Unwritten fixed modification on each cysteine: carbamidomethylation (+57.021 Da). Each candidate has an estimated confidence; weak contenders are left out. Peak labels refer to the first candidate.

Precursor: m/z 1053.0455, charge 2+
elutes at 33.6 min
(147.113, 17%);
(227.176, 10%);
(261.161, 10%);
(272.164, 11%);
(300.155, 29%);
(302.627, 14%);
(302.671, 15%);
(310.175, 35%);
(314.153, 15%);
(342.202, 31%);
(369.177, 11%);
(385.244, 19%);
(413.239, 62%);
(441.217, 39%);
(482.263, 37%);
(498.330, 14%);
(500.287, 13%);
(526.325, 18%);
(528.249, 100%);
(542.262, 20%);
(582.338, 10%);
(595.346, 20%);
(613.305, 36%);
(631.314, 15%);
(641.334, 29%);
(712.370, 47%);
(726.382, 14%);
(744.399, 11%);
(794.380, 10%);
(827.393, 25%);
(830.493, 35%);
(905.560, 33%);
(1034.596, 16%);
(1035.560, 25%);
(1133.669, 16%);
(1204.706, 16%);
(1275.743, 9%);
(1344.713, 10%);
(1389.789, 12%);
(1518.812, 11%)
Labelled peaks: 582.338: y5 | 905.560: y8 +PLL | 1034.596: y9 +E | 1133.669: y10 +V | 1204.706: y11 +A | 1275.743: y12 +A | 1389.789: y13 +N | 1518.812: y14 +E
Top candidate: (+42.01)-ATEDKENAAVEPLLVPNPR
Probability: 90%
Theoretical neutral mass: 2104.0800 Da; Explained intensity: 13%; Cleavages seen: 8 of 18; Measured neutral mass: 2104.076 Da

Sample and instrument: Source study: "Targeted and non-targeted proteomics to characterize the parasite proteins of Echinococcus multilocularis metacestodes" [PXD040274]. Taxonomy: Echinococcus multilocularis. Sample details: material: metacestode vesicle tissue; method: nanoLC C18, Q Exactive, data-dependent label-free. The proteins had been digested by trypsin. Fragmentation used: HCD.